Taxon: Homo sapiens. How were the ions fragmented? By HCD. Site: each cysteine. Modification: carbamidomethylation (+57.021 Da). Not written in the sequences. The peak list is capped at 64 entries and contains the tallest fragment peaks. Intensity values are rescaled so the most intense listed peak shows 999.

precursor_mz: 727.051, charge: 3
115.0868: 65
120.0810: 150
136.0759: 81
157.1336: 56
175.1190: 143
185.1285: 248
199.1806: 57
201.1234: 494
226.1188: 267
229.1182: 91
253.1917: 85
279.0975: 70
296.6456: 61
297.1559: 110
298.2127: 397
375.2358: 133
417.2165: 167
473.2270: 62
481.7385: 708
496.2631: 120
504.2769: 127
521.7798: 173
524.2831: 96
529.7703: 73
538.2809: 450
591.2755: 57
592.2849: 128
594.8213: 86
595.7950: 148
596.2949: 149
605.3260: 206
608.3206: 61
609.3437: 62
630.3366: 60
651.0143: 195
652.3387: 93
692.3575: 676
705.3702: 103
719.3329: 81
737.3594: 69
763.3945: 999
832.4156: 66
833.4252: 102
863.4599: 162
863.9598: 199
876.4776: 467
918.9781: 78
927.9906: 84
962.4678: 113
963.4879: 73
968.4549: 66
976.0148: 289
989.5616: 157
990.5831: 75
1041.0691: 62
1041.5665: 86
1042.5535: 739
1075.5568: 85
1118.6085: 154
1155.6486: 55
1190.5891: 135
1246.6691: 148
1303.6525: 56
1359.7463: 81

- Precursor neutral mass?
  2178.131 Da, obtained as 3 × (m/z − 1.00728).

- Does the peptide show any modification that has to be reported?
  None to report.

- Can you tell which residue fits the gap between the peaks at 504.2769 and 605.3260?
  Observed difference: 101.0491. Matching residue: threonine (T). Residue mass: 101.0477.

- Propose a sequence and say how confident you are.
  1. DLPQAASHLQELLASTESIR (99%)

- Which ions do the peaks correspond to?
    763.3945 y(7)
  692.3575 y(6)
  201.1234 a(2)
  876.4776 y(8)
  298.2127 internal-LLA
  976.0148 y(18)^2
  226.1188 internal-PQ
  185.1285 internal-LA
  605.3260 y(5)
  863.9598 y(16)^2 M+1
  651.0143 y(18)^3
  863.4599 y(16)^2
  989.5616 y(9)
  1118.6085 y(10)
  596.2949 b(11)^2 M+1
  595.7950 b(11)^2
  1246.6691 y(11)
  175.1190 y(1)
  1190.5891 b(11)
  375.2358 y(3)
  592.2849 internal-PQAASH
  504.2769 y(4)
  297.1559 internal-PQA
  652.3387 b(12)^2
  229.1182 b(2)
  1359.7463 y(12)
  918.9781 y(17)-NH3^2
  1303.6525 b(12)
  157.1336 internal-LA-CO